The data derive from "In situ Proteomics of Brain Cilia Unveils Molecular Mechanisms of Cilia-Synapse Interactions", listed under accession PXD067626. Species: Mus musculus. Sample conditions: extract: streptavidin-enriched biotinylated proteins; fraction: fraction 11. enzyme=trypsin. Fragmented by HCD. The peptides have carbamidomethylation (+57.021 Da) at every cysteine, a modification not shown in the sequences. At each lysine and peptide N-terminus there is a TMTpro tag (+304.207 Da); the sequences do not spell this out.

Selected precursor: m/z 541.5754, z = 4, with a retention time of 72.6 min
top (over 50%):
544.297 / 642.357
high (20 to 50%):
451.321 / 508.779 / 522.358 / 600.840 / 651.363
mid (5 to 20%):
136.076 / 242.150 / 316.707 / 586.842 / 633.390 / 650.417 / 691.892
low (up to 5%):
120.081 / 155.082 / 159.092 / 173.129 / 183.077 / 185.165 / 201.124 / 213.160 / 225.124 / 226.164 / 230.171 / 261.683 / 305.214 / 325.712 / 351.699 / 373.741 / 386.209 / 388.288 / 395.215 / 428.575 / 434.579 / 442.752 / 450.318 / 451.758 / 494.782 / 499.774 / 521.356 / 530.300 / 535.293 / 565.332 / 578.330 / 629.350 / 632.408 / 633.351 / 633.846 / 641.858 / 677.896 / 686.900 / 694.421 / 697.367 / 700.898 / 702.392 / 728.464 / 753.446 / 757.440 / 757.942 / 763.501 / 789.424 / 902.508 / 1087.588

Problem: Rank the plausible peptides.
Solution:
- PYHSLNAITVLQAK	secure

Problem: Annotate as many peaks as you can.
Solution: 451.321 y(1) +K, 226.164 y(1)++, 522.358 y(2) +A, 261.683 y(2)++, 650.417 y(3) +Q, 325.712 y(3)++, 763.501 y(4) +L, 565.332 b(2) +PY, 702.392 b(3) +H, 351.699 b(3)++, 789.424 b(4) +S, 395.215 b(4)++, 902.508 b(5) +L, 451.758 b(5)++, 508.779 b(6)++ +N, 1087.588 b(7) +A, 544.297 b(7)++, 600.840 b(8)++ +I, 651.363 b(9)++ +T, 700.898 b(10)++ +V, 757.440 b(11)++ +L, 632.408 y(3)-H2O, 633.390 y(3)-NH3, 373.741 y(4)-NH3++, 386.209 b(4)-H2O++, 442.752 b(5)-H2O++, 499.774 b(6)-H2O++, 535.293 b(7)-H2O++, 642.357 b(9)-H2O++, 691.892 b(10)-H2O++, 173.129 internal SL-CO, 185.165 internal VL-CO, 201.124 internal SL, 213.160 internal VL, 242.150 internal LQ, 136.076 Imm-Y, 305.214 whole tag, 757.942 b(11)++ M+1

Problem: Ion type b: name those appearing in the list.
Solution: b2, b3, b4, b5, b6, b7, b8, b9, b10 and b11.

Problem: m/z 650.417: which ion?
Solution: m/z 650.417 represents y(3), namely the last 3 residues (QAK), charge 1+.

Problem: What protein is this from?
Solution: Protein phosphatase 1 regulatory subunit 29 (Elfn2, Q68FM6), residues 231 to 244.